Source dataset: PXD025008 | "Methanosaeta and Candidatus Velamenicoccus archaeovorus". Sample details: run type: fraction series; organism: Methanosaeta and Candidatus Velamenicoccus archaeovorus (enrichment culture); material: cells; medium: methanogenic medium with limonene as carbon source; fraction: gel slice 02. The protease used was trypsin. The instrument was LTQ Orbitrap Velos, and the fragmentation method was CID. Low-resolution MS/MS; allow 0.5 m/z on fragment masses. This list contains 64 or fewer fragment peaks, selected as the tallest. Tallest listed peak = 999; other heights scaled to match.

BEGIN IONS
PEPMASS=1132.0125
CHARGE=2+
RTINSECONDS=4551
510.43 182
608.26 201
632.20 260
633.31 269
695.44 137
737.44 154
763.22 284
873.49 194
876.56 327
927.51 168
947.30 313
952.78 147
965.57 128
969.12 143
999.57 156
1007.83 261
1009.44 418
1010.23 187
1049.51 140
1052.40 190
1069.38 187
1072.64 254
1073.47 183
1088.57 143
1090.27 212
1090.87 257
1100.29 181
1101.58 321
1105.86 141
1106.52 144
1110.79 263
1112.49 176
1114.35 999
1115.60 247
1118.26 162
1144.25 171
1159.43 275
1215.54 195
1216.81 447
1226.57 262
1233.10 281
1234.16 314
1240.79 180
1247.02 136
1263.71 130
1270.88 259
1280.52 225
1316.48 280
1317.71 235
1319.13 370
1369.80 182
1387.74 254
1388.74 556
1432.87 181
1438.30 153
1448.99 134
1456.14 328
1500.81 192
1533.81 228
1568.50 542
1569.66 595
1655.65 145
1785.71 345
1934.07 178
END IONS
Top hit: (-17.03)-QYEDLMLATDEYLSM(+15.99)QVSK
P(correct): 90%
Lower-ranked matches: none in contention
PTMs: cyclisation to pyroglutamate on the N-terminus and oxidation on M15; Chemical formula: C98H151N21O36S2; Theoretical neutral mass: 2262.0072 Da; Measured neutral mass: 2262.010 Da
Peak labels:
| m/z | ion |
|---|---|
| 608.26 | y5 |
| 632.20 | b5 |
| 763.22 | b6 |
| 947.30 | b8 |
| 1215.54 | y10 |
| 1316.48 | y11 |
| 1568.50 | b13 |
| 1569.66 | b13 13C |
| 1655.65 | b14 |